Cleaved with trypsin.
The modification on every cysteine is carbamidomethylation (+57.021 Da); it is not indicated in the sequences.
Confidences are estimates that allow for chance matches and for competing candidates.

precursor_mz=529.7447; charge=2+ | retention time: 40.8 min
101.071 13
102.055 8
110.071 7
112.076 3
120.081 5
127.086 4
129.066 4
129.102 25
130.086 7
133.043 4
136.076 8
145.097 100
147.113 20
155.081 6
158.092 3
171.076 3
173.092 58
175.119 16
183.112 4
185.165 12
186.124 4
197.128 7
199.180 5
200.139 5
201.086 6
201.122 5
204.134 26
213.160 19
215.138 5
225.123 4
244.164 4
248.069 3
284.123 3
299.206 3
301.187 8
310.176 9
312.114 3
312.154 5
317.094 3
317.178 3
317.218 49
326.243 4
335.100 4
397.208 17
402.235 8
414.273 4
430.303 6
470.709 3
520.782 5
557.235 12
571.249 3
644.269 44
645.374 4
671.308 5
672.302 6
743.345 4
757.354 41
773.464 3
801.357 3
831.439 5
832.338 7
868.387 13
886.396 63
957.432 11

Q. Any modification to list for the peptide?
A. No modifications to list.

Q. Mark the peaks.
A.
y1 +K 147.113
y2 +Y 310.176
y3 +S 397.208
y4 +C 557.235
y5 +S 644.269
y6 +L 757.354
y7 +E 886.396
y8 +A 957.432
b2 +TA 173.092
y1-18 129.102
y1-17 130.086
y7-18 868.387
y8-17^2 470.709
b2-18 155.081
b3-18 284.123
a2 145.097
int. LS-18 183.112
int. AE 201.086
int. LS 201.122
int. SC 248.069
int. SCS 335.100
Imm-E 102.055
Imm-C(cam) 133.043
Imm-Y 136.076

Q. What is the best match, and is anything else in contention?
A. TAELSCSYK (near certain)

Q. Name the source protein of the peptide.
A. V-set and immunoglobulin domain-containing protein 2 (Vsig2, Q9Z109), residues 41 to 49.

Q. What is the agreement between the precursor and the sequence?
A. Calculated m/z: 529.7448; error: -0.2 ppm.

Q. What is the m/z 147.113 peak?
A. m/z 147.113 is due to y1, that is, the last residue (K), charge 1+.